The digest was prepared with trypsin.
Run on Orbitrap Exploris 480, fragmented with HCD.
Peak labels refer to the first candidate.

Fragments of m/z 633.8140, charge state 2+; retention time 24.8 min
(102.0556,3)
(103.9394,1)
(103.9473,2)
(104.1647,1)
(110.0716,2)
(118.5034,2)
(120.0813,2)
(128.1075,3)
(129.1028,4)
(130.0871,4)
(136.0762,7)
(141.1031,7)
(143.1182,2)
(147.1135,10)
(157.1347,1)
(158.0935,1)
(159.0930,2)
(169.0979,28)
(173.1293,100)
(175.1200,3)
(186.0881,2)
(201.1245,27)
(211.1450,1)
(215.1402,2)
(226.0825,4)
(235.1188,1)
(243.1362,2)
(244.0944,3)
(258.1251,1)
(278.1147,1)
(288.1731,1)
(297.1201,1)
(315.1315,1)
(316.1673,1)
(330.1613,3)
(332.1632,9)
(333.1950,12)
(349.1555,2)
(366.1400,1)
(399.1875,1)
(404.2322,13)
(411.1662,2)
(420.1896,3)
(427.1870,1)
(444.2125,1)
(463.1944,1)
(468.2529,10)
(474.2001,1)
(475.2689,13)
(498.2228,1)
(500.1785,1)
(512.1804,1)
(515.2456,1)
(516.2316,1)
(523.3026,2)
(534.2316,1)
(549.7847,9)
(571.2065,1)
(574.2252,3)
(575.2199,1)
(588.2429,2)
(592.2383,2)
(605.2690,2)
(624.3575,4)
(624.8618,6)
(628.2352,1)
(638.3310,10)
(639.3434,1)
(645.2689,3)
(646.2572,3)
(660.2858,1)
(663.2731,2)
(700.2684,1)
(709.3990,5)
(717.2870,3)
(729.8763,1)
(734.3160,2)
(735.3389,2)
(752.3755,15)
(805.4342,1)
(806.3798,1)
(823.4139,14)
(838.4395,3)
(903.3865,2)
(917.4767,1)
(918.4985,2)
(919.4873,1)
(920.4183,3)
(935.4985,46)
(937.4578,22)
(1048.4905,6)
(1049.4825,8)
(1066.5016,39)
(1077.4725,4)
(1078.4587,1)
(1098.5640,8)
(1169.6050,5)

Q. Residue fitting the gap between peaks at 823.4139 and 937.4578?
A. Here the gap is 114.0439, a match for asparagine (N) with its residue mass of 114.0429.

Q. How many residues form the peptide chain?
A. Residue count: 11.

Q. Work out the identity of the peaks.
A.
  147.1135 y1
  333.1950 y2
  404.2322 y3
  475.2689 y4
  638.3310 y5
  752.3755 y6
  823.4139 y7
  937.4578 y8
  1066.5016 y9
  201.1245 b2
  444.2125 b4
  515.2456 b5
  129.1028 y1-H2O
  130.0871 y1-NH3
  316.1673 y2-NH3
  806.3798 y7-NH3
  1048.4905 y9-H2O
  1049.4825 y9-NH3
  427.1870 b4-NH3
  498.2228 b5-NH3
  173.1293 a2
  158.0935 internal NA-CO
  186.0881 internal NA
  215.1402 internal IE-CO
  226.0825 internal EN-H2O
  243.1362 internal IE
  244.0944 internal EN
  258.1251 internal AW
  278.1147 internal NY
  297.1201 internal ENA-H2O
  315.1315 internal ENA
  349.1555 internal ANY
  420.1896 internal ANYA
  463.1944 internal NANY
  102.0556 imm E
  136.0762 imm Y
  159.0930 imm W

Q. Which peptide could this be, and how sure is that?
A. SIENANYAAWK, very strong, 99%

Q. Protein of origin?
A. Probable glycine dehydrogenase (decarboxylating) subunit 1 (gcvPA, A0A4P6HZL0, Solidesulfovibrio carbinolicus), residues 353 to 363.